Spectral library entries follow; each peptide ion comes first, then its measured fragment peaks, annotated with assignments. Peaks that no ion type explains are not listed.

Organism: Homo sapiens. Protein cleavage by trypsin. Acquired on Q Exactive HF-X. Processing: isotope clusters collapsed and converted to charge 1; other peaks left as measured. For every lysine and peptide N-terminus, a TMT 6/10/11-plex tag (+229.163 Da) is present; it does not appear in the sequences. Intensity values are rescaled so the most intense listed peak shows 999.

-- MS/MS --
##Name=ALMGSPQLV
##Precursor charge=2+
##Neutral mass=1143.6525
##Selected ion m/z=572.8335
101.071	26 imm Q
104.053	32 imm M
118.086	27 y(1)
185.092	13 SP internal
198.124	61 PQ-28 internal
226.119	475 PQ internal
230.170	235 intact tag
231.170	119 y(2)
273.212	59 a(1)
301.207	197 b(1)
339.203	37 PQL internal
386.296	59 a(2)
414.291	326 b(2)
439.255	27 y(4)-17
517.337	32 a(3)
545.332	297 b(3)
602.354	485 b(4)
661.391	389 a(5)
671.375	325 b(5)-18
689.386	999 b(5)
768.432	18 b(6)-18
786.440	16 b(6)
886.503	144 a(7)
896.487	30 b(7)-18
914.498	235 b(7)
Conf.: near certain